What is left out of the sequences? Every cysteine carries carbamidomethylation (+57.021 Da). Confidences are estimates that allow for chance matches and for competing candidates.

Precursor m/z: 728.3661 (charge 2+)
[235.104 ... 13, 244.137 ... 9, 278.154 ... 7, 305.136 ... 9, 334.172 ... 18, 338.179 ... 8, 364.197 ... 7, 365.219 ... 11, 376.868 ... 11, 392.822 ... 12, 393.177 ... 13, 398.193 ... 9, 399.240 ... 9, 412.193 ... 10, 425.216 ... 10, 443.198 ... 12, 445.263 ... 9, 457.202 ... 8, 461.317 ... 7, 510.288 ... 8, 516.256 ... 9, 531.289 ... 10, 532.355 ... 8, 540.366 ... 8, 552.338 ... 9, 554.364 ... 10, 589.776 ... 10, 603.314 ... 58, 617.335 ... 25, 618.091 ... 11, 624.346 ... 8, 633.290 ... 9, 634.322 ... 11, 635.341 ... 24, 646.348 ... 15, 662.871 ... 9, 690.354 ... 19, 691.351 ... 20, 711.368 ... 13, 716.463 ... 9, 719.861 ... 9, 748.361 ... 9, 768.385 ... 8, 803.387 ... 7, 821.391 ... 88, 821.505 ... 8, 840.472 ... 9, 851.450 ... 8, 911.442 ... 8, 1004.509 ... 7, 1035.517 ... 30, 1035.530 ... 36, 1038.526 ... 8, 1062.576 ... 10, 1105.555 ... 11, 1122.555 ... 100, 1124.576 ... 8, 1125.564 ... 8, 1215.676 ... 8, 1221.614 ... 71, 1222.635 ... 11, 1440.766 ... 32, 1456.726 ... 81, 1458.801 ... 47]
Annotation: y2 +MK = 278.154; y3 +D = 393.177; y5 +PL = 603.314; y6 +S = 690.354; y7 +M = 821.391; y8 +K(hib) = 1035.517; y9 +S = 1122.555; y10 +V = 1221.614; b2 +SF = 235.104; b3 +V = 334.172; b5 +SK(hib) = 635.341; y7-H2O = 803.387; b5-H2O = 617.335; b6-H2O = 748.361; parent-NH3(2+) = 719.861
Best match: SFVSK(hib)MSPLDMK (confidence 0.90)
Chemical formula: C64H106N14O20S2 | Calculated monoisotopic mass: 1454.7149 Da | Precursor error: +1.9 ppm | Intensity explained: 44% | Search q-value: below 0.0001 | Protein's organism: Mus musculus | Measured neutral mass: 1454.718 Da

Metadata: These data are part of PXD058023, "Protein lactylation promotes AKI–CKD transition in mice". The origin of the sample is Mus musculus. The study asks whether protein lactylation drives the transition from acute kidney injury to chronic kidney disease in mice. Severe and moderate ischemic AKI models (35 or 25 min bilateral renal ischemia) were compared, and the lactylome of kidney tissue was profiled over time after injury. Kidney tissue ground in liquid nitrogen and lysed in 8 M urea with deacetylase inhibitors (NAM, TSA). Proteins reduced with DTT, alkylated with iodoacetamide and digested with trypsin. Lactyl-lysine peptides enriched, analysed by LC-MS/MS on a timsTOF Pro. The proteins underwent trypsin digestion. The mass spectrometer used for acquisition was timsTOF Pro. Multiply charged fragments may be listed at their singly charged m/z, since the data were charge-deconvoluted.